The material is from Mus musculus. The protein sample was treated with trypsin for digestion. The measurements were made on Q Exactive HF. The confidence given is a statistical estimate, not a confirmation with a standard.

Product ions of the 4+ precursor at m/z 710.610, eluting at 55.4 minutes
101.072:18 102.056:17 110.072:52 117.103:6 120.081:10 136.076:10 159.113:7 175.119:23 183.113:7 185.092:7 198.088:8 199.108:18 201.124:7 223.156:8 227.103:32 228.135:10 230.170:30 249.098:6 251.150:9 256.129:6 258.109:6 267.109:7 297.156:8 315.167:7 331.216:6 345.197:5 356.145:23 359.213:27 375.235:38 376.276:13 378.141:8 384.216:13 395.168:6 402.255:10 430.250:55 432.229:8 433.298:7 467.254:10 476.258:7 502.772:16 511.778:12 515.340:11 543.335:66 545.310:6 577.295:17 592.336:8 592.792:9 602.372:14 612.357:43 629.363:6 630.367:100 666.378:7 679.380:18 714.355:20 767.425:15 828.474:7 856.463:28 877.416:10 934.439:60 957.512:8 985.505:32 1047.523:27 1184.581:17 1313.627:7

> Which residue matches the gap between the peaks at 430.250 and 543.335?
Peak-to-peak difference 113.085; matches leucine or isoleucine (L/I), residue mass 113.084.

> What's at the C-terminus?
R, that is, arginine.

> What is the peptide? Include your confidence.
[TMT6plex]-EALSPEEVQSVQEHLGYHSDSLR (0.99)

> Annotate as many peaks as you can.
101.072 -> Imm-Q; 102.056 -> Imm-E; 110.072 -> Imm-H; 136.076 -> Imm-Y; 175.119 -> y1; 183.113 -> internal-LS-H2O; 185.092 -> internal-SP; 199.108 -> internal-PE-CO; 201.124 -> internal-LS; 223.156 -> internal-HL-CO; 227.103 -> internal-PE; 228.135 -> internal-VQ; 230.170 -> intact tag; 249.098 -> internal-EH-H2O; 251.150 -> internal-HL; 258.109 -> internal-QE; 267.109 -> internal-EH; 297.156 -> internal-VQS-H2O; 315.167 -> internal-VQS; 331.216 -> a1; 356.145 -> internal-PEE; 359.213 -> b1; 375.235 -> y3; 395.168 -> internal-QEH; 402.255 -> a2; 430.250 -> b2; 515.340 -> a3; 543.335 -> b3; 577.295 -> y5; 592.792 -> y10^2; 602.372 -> a4; 612.357 -> b4-H2O; 630.367 -> b4; 714.355 -> y6; 856.463 -> b6; 877.416 -> y7; 934.439 -> y8; 957.512 -> a7; 985.505 -> b7; 1047.523 -> y9; 1184.581 -> y10; 1313.627 -> y11